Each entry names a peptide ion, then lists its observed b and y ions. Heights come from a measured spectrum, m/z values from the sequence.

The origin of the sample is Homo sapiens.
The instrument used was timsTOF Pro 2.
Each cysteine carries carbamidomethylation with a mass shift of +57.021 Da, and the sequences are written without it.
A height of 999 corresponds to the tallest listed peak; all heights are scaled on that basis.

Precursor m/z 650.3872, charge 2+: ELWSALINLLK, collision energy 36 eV
429.21 = 711 "b3"
487.32 = 649 "y4"
516.25 = 608 "b4"
600.41 = 865 "y5"
700.37 = 319 "b6"
713.49 = 546 "y6"
784.53 = 999 "y7"
871.56 = 700 "y8"
1057.64 = 443 "y9"

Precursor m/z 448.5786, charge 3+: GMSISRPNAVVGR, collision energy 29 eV
276.10 = 107 "b3"
331.21 = 130 "y3"
356.71 = 102 "y7++"
422.21 = 65 "b8++"
430.28 = 94 "y4"
434.76 = 153 "y8++"
478.28 = 332 "y9++"
501.31 = 195 "y5"
534.82 = 465 "y10++"
578.33 = 999 "y11++"
615.36 = 11 "y6"
643.85 = 145 "y12++"
712.41 = 474 "y7"
868.51 = 94 "y8"

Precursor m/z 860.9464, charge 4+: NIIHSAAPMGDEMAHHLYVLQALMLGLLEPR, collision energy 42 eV
272.17 = 164 "y2"
401.21 = 246 "y3"
402.72 = 260 "b8++"
478.28 = 285 "b4"
514.30 = 161 "y4"
565.31 = 364 "b5"
618.79 = 182 "b12++"
627.38 = 225 "y5"
636.35 = 164 "b6"
684.40 = 999 "y6"
707.38 = 432 "b7"
797.49 = 214 "y7"
856.89 = 314 "b16++"
913.43 = 353 "b17++"
928.53 = 246 "y8"
994.96 = 314 "b18++"
1041.61 = 136 "y9"
1044.49 = 210 "b19++"
1101.04 = 221 "b20++"
1112.65 = 128 "y10"
1200.58 = 243 "b22++"
1240.71 = 143 "y11"
1257.12 = 107 "b23++"
1322.65 = 125 "b24++"

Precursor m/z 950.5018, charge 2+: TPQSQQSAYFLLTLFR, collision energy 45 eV
327.17 = 999 "b3"
414.20 = 177 "b4"
435.27 = 741 "y3"
536.32 = 709 "y4"
542.26 = 741 "b5"
649.40 = 838 "y5"
670.32 = 637 "b6"
757.35 = 282 "b7"
762.49 = 72 "y6"
828.38 = 628 "b8"
909.56 = 419 "y7"
1072.62 = 475 "y8"
1143.66 = 628 "y9"
1230.69 = 338 "y10"
1251.60 = 467 "b11"
1358.75 = 72 "y11"
1364.68 = 282 "b12"
1486.81 = 274 "y12"

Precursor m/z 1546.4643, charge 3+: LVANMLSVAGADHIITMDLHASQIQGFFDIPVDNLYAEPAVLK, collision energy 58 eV
260.20 = 959 "y2"
527.36 = 959 "y5"
529.28 = 757 "b5"
890.50 = 343 "y8"
1052.04 = 999 "b20++"
1117.63 = 91 "y10"
1315.68 = 726 "b25++"
1428.77 = 454 "y13"
1505.81 = 91 "b15"
1541.86 = 252 "y14"
1548.77 = 525 "b29++"

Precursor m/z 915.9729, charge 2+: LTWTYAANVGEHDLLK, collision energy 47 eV
260.20 = 372 "y2"
488.31 = 381 "y4"
502.27 = 430 "b4"
665.33 = 486 "b5"
736.37 = 442 "b6"
754.41 = 425 "y6"
811.43 = 438 "y7"
910.50 = 237 "y8"
1024.54 = 241 "y9"
1077.54 = 430 "b10"
1095.58 = 324 "y10"
1166.62 = 999 "y11"
1329.68 = 219 "y12"
1430.73 = 381 "y13"

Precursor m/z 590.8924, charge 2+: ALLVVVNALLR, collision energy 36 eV
298.21 = 302 "b3"
397.28 = 188 "b4"
472.32 = 243 "y4"
496.35 = 102 "b5"
586.37 = 161 "y5"
685.44 = 367 "y6"
709.46 = 139 "b7"
780.50 = 129 "b8"
784.50 = 999 "y7"
883.57 = 280 "y8"
996.66 = 191 "y9"
1109.74 = 114 "y10"